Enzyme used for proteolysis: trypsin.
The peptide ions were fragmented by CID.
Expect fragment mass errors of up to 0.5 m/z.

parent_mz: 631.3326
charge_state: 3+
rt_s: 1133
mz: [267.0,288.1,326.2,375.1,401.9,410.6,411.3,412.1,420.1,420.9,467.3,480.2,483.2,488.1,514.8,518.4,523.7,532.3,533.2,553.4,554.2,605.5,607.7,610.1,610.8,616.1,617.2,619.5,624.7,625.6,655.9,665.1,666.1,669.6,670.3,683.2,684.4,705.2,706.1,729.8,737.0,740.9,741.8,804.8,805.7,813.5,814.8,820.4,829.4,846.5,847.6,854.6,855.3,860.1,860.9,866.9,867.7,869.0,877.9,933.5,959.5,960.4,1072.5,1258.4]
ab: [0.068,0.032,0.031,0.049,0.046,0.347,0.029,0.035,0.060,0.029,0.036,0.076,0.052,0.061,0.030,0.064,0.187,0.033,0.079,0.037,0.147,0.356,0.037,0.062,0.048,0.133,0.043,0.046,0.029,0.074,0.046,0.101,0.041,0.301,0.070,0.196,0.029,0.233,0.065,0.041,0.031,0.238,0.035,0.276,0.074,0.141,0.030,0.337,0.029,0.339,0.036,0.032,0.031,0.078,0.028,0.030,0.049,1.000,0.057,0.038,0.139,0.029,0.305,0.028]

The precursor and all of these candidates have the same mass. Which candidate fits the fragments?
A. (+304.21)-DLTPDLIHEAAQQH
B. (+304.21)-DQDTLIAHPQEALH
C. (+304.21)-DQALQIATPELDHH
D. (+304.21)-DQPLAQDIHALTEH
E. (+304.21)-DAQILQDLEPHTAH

A, (+304.21)-DLTPDLIHEAAQQH. Matched b and y ions by option: 22 for A, 4 for B, 5 for C, 10 for D and 5 for E.

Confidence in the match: near certain, 99%
Labelled peaks: y3 at 412.1; y4 at 483.2; y5 at 554.2; y6 at 683.2; y7 at 820.4; y7^2 at 410.6; y8 at 933.5; y8^2 at 467.3; y9^2 at 523.7; y13^2 at 737.0; b1 at 420.1; b2 at 533.2; b5 at 846.5; b6 at 959.5; b7 at 1072.5; b8^2 at 605.5; b9^2 at 669.6; b10^2 at 705.2; b11^2 at 740.9; b12^2 at 804.8; b13^2 at 869.0; y2-NH3 at 267.0; b3-H2O at 616.1; b3-H2O isotope at 617.2; y6 isotope at 684.4; b5 isotope at 847.6; b6 isotope at 960.4